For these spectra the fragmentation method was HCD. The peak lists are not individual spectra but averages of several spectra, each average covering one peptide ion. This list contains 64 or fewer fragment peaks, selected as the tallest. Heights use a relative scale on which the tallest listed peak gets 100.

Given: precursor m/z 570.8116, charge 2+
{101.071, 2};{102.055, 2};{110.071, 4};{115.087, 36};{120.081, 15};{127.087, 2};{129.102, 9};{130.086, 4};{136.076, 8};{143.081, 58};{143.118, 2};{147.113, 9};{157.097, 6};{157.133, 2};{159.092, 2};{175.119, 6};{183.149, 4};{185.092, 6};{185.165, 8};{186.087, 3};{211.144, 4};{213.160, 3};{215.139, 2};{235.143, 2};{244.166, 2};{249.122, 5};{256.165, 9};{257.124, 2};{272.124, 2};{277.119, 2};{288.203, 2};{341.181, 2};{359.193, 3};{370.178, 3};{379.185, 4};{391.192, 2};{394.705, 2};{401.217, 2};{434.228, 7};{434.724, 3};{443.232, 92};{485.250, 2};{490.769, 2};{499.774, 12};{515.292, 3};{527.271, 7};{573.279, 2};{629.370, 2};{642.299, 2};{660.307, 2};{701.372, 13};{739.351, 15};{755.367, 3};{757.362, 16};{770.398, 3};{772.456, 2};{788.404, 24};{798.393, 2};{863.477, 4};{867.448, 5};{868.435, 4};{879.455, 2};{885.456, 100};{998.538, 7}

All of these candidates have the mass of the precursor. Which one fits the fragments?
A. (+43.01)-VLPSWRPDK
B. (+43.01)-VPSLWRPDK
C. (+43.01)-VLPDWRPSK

Candidate A.

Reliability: very high
Ion assignments:
147.113 y1
359.193 y3
515.292 y4
701.372 y5
788.404 y6
394.705 y6(2+)
885.456 y7
443.232 y7(2+)
998.538 y8
499.774 y8(2+)
143.081 b1
256.165 b2
129.102 y1-18
130.086 y1-17
341.181 y3-18
770.398 y6-18
867.448 y7-18
868.435 y7-17
434.228 y7-18(2+)
490.769 y8-18(2+)
115.087 a1
157.097 int PS-28
183.149 int LP-28
185.092 int PS
211.144 int LP
527.271 int PSWR
739.351 int PSWRPD
159.092 imm(W)
434.724 y7-18(2+) M+1